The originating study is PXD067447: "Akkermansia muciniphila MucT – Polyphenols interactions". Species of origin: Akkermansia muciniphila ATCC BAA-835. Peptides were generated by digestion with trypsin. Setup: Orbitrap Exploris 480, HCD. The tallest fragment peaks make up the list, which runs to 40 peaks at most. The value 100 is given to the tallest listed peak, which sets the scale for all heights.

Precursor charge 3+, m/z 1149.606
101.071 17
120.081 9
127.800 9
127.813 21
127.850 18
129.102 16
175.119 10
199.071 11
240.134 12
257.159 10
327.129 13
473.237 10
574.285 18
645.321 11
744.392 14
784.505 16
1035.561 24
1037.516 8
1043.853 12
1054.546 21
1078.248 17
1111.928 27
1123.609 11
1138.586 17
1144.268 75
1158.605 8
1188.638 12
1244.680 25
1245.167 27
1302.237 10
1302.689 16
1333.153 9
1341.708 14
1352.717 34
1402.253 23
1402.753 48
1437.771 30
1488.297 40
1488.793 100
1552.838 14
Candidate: DTQKTAVTDIEMFRKLLDEGQAGDNVGLLLR
Chance of being right: 0.60
Precursor neutral mass: 3445.796 Da
Peak assignments:
ion	m/z
y1	175.119
y7	784.505
y13	1341.708
b4	473.237
b5	574.285
b6	645.321
b7	744.392
b2-18	199.071
b3-18	327.129
immonium Q	101.071
immonium F	120.081